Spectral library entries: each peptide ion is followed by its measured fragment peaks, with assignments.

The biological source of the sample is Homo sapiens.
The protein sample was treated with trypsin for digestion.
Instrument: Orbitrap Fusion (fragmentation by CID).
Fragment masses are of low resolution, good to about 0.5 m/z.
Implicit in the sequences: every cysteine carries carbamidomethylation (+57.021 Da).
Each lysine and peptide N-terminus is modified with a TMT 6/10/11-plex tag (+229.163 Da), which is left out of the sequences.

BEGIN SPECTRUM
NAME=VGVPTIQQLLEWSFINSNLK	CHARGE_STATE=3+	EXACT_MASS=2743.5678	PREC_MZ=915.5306
# mz;norm. int.;assignment
376.34;47;y1
485.39;19;b3
489.42;15;y2
562.46;12;
583.49;29;
603.48;17;y3
639.99;29;b10²⁺
669.58;12;
690.46;32;y4
704.56;60;b11²⁺
740.56;14;
773.57;18;
786.63;12;
787.51;28;
796.58;21;b6
797.60;42;b12²⁺
804.60;46;y5
805.54;14;y5 13C
812.37;14;
832.20;42;b13-H2O²⁺
833.16;13;
836.45;11;
841.16;27;b13²⁺
850.56;14;
853.47;17;
855.57;13;
865.69;11;
873.39;14;
874.68;13;
877.17;16;
879.42;18;
880.61;19;
882.17;20;
883.20;29;
885.73;11;
887.76;22;
888.69;20;
889.80;16;
890.70;13;
891.69;23;
894.27;16;
896.53;17;
897.76;40;
899.72;15;
900.62;17;
903.74;30;
904.51;26;
905.55;17;
931.89;14;
936.50;12;
946.31;15;
948.61;17;
949.54;11;
954.95;13;
957.42;11;
965.75;20;
966.75;27;
967.85;15;
970.86;32;b15²⁺
971.60;21;
975.64;12;
977.61;16;
979.87;13;
982.71;20;
986.07;17;
987.24;14;
989.89;11;
992.30;19;
997.18;15;
999.52;16;
1003.52;13;
1010.55;20;
1012.52;13;
1021.30;13;
1033.56;11;
1037.06;19;
1043.15;11;
1044.48;16;
1046.53;14;
1047.64;12;
1048.78;15;
1052.77;15;b8
1053.80;13;
1061.39;13;
1062.84;16;
1064.76;13;y7
1065.72;11;y7 13C
1071.93;43;b17²⁺
1105.15;11;
1119.45;11;
1134.81;18;
1151.78;12;y8
1165.86;12;b9
1176.40;17;
1185.10;80;b19²⁺
1185.87;100;
1247.02;29;
1247.92;61;
1278.98;16;b10
1407.95;16;b11
END SPECTRUM
Probability: 99%

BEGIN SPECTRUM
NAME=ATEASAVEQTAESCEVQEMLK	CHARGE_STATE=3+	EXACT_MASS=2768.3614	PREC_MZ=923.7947
# mz;norm. int.;assignment
376.30;59;y1
377.31;11;y1 13C
489.40;23;y2
490.43;4;y2 13C
505.43;12;
600.30;5;b10-H2O²⁺
601.05;4;
602.36;7;b4
609.52;6;b10²⁺
618.47;6;
620.42;22;y3
621.29;4;y3 13C
622.49;5;
636.01;19;b11-H2O²⁺
677.56;4;
689.43;7;b5
695.34;5;
700.65;6;
709.57;16;b12²⁺
733.33;5;
744.01;4;
749.51;16;y4
750.47;8;y4 13C
751.52;7;
753.06;11;b13²⁺
760.36;8;b6
761.38;4;b6 13C
775.45;4;
827.53;4;y12²⁺
852.12;8;
859.48;36;b7
860.55;18;b7 13C
863.38;5;
877.43;12;y5
878.33;35;
879.58;5;
883.27;6;
885.01;4;
891.25;6;
892.24;5;
897.58;8;b15²⁺
898.54;5;
905.76;4;
906.49;4;
907.42;7;
912.08;10;
934.44;5;
938.41;5;
947.09;11;b16²⁺ or y14-H2O²⁺
959.54;4;y6-NH3
976.60;8;y6
977.48;9;
978.52;4;
988.61;15;b8
989.58;6;b8 13C
998.08;4;
1010.89;4;
1011.85;5;
1025.48;4;
1035.43;4;
1066.87;10;
1067.64;5;
1070.83;14;
1075.72;100;b18²⁺
1076.59;29;
1077.47;8;
1105.63;7;y7
1106.50;5;y7 13C
1107.66;4;
1113.19;4;
1116.62;16;b9
1117.69;9;b9 13C
1131.99;4;b19-H2O²⁺
1132.79;8;
1133.52;7;
1141.34;51;b19²⁺
1142.07;19;
1142.98;4;
1148.07;4;
1148.81;4;
1166.63;4;
1188.80;11;b20-H2O²⁺
1189.50;6;
1190.62;4;
1197.85;99;b20²⁺
1198.72;31;
1205.75;10;
1206.63;6;
1217.66;12;b10
1218.85;6;b10 13C
1265.65;6;y8
1288.64;9;b11
1289.66;10;
1352.69;4;y9
1353.78;4;y9 13C
1417.68;19;b12
1418.72;11;b12 13C
1419.78;5;
1481.63;4;
1892.88;4;b16
END SPECTRUM
Probability: 99%

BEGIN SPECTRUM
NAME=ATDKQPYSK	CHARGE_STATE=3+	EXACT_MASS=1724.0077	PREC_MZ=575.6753
# mz;norm. int.;assignment
230.20;11;
301.22;6;b1
344.52;2;
376.34;4;y1
377.18;2;
400.24;4;
402.36;3;b2
420.30;2;
423.85;2;
437.66;9;b4²⁺
438.38;5;
443.39;3;
461.63;3;
463.32;10;y2
464.55;2;
471.34;4;
480.15;4;
486.22;4;
487.88;21;
492.90;2;
494.06;2;
501.96;53;b5²⁺
502.86;8;
515.16;5;
516.36;2;
517.31;42;b3
518.31;12;b3 13C
520.35;4;
523.19;6;
523.86;8;
526.47;2;
529.10;2;
531.46;2;
539.44;2;
544.44;46;
545.25;2;
550.39;5;
553.97;4;
554.88;11;
556.88;2;
558.21;5;
559.16;5;
559.96;35;
561.07;9;
561.83;8;
564.49;3;
566.21;3;
567.14;19;
568.11;4;
569.93;18;prec-H2O³⁺
587.37;3;
603.37;2;
605.04;97;y6²⁺
606.08;16;
618.53;3;
626.42;3;y3
631.98;15;b7²⁺
633.12;3;
662.31;5;
663.17;4;
675.49;2;
676.39;2;
680.38;4;
681.31;3;
684.56;5;
704.11;2;
713.09;15;y8²⁺
714.01;2;
723.48;39;y4
724.50;16;y4 13C
725.55;3;
747.62;3;
748.59;25;
749.52;4;
751.40;3;
762.45;3;
774.81;2;
775.82;15;
776.98;11;
778.23;3;
784.25;100;
785.17;98;
786.18;50;
786.94;10;
790.40;2;
799.71;2;
804.66;2;
834.53;4;
847.50;2;
851.49;3;y5
921.50;4;
992.61;6;
993.57;11;
994.61;11;
995.59;5;
996.55;7;
1050.78;3;
1051.64;2;
1052.58;4;
1053.85;2;
END SPECTRUM
Probability: 99%